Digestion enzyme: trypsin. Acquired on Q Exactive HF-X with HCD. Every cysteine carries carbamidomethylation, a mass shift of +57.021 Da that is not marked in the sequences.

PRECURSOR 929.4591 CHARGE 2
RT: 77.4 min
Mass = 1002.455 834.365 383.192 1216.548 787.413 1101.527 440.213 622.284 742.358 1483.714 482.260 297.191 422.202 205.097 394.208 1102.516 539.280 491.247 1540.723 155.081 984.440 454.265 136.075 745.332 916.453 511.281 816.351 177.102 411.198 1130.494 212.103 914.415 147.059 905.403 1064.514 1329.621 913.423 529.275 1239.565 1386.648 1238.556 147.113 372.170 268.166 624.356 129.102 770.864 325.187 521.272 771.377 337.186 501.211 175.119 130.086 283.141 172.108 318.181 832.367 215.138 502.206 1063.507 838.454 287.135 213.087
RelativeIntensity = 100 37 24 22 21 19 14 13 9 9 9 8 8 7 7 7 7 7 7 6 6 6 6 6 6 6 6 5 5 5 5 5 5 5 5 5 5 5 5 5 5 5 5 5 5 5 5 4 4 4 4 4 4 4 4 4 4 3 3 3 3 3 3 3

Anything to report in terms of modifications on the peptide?
No, none to report.

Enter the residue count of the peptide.
The peptide is 19 residues long.

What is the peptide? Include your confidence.
GFIGPGLDVPAPDMGTGEK
Confidence: 99%

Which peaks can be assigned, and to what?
{"y1": 147.113, "y5": 491.247, "y6": 622.284, "y8": 834.365, "y9": 905.403, "y10": 1002.455, "y11": 1101.527, "y12": 1216.548, "y13": 1329.621, "y14": 1386.648, "y15": 1483.714, "y15²⁺": 742.358, "y16": 1540.723, "y16²⁺": 770.864, "b2": 205.097, "b3": 318.181, "b6": 529.275, "y1-H2O": 129.102, "y1-NH3": 130.086, "y8-H2O": 816.351, "y10-H2O": 984.440, "b7-H2O": 624.356, "b9-H2O": 838.454, "a2": 177.102, "int. GP": 155.081, "int. GPG": 212.103, "int. PD": 213.087, "int. IGP": 268.166, "int. IGPG": 325.187, "int. PGLD": 383.192, "int. PGLDV": 482.260}

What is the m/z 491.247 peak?
m/z 491.247 corresponds to y5, i.e. the last 5 residues (GTGEK), charge 1+.

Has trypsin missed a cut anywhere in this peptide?
Zero missed sites.

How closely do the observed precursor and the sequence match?
+3.1 ppm, based on a calculated m/z of 929.4562.